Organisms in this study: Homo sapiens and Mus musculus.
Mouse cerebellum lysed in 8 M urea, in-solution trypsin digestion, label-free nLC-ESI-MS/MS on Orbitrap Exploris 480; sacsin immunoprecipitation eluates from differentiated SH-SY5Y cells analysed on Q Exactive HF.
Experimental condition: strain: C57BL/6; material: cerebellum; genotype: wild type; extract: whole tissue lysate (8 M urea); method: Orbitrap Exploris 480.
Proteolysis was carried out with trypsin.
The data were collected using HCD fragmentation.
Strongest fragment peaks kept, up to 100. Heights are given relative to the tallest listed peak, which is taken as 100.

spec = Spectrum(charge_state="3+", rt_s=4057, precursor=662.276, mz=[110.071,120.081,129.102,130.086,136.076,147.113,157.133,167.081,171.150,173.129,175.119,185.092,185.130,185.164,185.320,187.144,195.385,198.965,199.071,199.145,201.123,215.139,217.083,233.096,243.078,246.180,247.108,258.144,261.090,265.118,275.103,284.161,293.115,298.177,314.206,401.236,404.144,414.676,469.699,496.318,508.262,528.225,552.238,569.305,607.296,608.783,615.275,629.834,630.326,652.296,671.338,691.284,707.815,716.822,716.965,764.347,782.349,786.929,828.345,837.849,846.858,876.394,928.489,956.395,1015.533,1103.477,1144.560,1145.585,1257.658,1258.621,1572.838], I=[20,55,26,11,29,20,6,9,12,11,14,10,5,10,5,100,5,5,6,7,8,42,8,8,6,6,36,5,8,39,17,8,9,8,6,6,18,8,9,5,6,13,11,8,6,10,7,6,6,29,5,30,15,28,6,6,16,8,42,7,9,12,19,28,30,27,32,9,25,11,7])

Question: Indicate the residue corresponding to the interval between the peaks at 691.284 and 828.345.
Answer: A gap of 137.061 fits histidine (H), residue mass 137.059.

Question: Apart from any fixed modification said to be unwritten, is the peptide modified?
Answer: Nope.

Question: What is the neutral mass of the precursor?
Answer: 1983.806 Da; that is (m/z − 1.00728) times 3.

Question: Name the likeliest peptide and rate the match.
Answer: EYEMESLFQHYCYSR
How sure: secure, 99%

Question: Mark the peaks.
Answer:
175.119: y1
528.225: y4
691.284: y5
828.345: y6
414.676: y6^2
956.395: y7
1103.477: y8
552.238: y8^2
608.783: y9^2
652.296: y10^2
716.822: y11^2
782.349: y12^2
846.858: y13^2
293.115: b2
469.699: y7-H2O^2
707.815: y11-H2O^2
837.849: y13-H2O^2
275.103: b2-H2O
404.144: b3-H2O
265.118: a2
173.129: int(SL-CO)
199.071: int(ES-H2O)
201.123: int(SL)
217.083: int(ES)
233.096: int(EM-CO)
243.078: int(EM-H2O)
261.090: int(EM)
110.071: immonium H
120.081: immonium F
136.076: immonium Y

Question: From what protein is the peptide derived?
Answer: Xaa-Pro dipeptidase (Pepd, Q11136, Mus musculus), residues 219 to 233.

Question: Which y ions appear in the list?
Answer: y1, y4, y5, y6, y7, y8, y9, y10, y11, y12 and y13.

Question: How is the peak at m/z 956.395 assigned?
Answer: The ion y7 gives the peak at m/z 956.395; it corresponds to the last 7 residues (QHYCYSR), charge 1+.